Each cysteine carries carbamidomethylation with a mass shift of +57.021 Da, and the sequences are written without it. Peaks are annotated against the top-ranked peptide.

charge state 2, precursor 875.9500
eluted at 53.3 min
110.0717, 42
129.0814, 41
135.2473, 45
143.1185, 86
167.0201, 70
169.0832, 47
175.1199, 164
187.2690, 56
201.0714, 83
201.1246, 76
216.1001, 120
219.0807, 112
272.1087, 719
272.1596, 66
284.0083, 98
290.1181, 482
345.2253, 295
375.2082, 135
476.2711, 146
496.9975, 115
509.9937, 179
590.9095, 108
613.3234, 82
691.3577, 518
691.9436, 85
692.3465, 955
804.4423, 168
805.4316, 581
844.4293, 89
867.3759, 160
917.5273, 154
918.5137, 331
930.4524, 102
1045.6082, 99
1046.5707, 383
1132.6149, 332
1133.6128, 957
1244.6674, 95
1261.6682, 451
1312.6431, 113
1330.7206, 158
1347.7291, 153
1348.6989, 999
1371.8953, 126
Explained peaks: 175.12 -> y1, 345.23 -> y3, 476.27 -> y4, 691.36 -> y6, 804.44 -> y7, 917.53 -> y8, 1046.57 -> y9, 1133.61 -> y10, 1261.67 -> y11, 1348.70 -> y12, 219.08 -> b2, 290.12 -> b3, 201.07 -> b2-H2O, 272.11 -> b3-H2O, 201.12 -> int(LS), 216.10 -> int(SQ), 272.16 -> int(SAL)
Candidate: MSALSQSQ(+0.98)LISQMGIR
P(correct): 0.70
Other contenders: MSALSQSQLISQ(+0.98)MGIR (prob. 0.25)
Too few site-determining ions to place the modification firmly.
Species: Homo sapiens | Precursor neutral mass: 1749.885 Da

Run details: Sampled organism(s): Homo sapiens. Frag. method: HCD.